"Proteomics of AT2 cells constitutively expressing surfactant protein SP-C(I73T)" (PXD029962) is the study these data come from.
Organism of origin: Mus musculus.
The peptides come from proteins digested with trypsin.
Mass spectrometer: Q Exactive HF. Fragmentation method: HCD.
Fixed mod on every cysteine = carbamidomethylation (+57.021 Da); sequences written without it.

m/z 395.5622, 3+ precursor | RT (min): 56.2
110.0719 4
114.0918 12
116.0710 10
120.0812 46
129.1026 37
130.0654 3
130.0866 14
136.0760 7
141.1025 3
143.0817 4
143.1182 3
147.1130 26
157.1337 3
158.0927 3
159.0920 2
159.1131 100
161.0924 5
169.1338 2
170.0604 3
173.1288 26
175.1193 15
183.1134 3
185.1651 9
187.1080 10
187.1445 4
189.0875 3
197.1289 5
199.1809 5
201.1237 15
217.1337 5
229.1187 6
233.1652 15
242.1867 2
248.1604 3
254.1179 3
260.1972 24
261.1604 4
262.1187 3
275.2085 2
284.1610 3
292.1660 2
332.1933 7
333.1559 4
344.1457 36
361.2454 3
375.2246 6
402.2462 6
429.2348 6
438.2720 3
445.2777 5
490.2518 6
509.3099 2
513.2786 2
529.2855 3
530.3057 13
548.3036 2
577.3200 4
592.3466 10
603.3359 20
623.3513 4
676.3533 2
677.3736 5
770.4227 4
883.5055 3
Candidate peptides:
* STILFNAYKK [near certain]
PTMs: none
Monoisotopic mass: 1183.6601 Da
Explained intensity: 27%
Bonds covered: 8 of 9
Organism: Mus musculus
Observed mass: 1183.665 Da
Residues the ladder does not order: S1-T2
Peak identities:
- Imm-F, 120.0812
- y1-18, 129.1026
- y1, 147.1130
- y1-17, 130.0866
- Imm-Y, 136.0760
- a2, 161.0924
- y5, 623.3513
- y6, 770.4227
- int FNA, 333.1559
- b2, 189.0875
- b3-18, 284.1610
- y3, 438.2720
- y7, 883.5055
- y4, 509.3099
- y2, 275.2085